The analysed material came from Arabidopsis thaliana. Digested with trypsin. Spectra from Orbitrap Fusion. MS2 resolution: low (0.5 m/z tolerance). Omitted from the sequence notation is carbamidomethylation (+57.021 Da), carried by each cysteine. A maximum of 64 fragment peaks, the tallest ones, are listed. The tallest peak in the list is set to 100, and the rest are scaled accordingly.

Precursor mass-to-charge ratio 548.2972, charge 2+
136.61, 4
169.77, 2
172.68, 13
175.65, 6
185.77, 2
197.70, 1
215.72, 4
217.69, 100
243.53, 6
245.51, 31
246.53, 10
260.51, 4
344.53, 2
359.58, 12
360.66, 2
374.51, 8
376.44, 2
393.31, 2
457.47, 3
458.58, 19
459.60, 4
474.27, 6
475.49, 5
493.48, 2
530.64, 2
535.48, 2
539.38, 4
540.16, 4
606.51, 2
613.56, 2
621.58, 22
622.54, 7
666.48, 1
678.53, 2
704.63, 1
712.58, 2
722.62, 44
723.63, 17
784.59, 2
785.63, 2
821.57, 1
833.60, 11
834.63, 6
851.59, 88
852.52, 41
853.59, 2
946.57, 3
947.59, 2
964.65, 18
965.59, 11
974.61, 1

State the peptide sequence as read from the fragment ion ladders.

At charge 2+, a precursor m/z of 548.2972 gives a neutral mass of 1094.580 Da.

y series, reading in from the C-terminus, initial value water plus a proton (19.018):
y 359.58: +340.56 = an unread stretch
y 458.58: +99.00 = V
y 621.58: +163.00 = Y
y 722.62: +101.04 = T
y 851.59: +128.97 = E
y 964.65: +113.06 = L/I
From the last y ion up to MH+: 130.94 = M

b series | from N-terminus | start H+ (1.007):
b2 245.51: +244.50 = a gap that fits D + E, or F + P, or L/I + M, or M(+15.99) + P (order open)
b3 374.51: +129.00 = E

These singly charged ions give only part of the sequence: MLETYV[gap 340.56]. L stands for leucine or isoleucine, which have the same mass.

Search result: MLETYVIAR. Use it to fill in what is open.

340.56 = IAR (calculated 340.222)
Whole peptide: calculated 1094.579 Da, measured 1094.580.

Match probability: 0.99
Fragment ions: b2+ = 245.51, y3+ = 359.58, y3+ 13C = 360.66, b3+ = 374.51, b4-H2O+ = 457.47, y4+ = 458.58, y4+ 13C = 459.60, y5+ = 621.58, y5+ 13C = 622.54, y6+ = 722.62, y6+ 13C = 723.63, y7-H2O+ = 833.60, y7+ = 851.59, y7+ 13C = 852.52, y8+ = 964.65, y8+ 13C = 965.59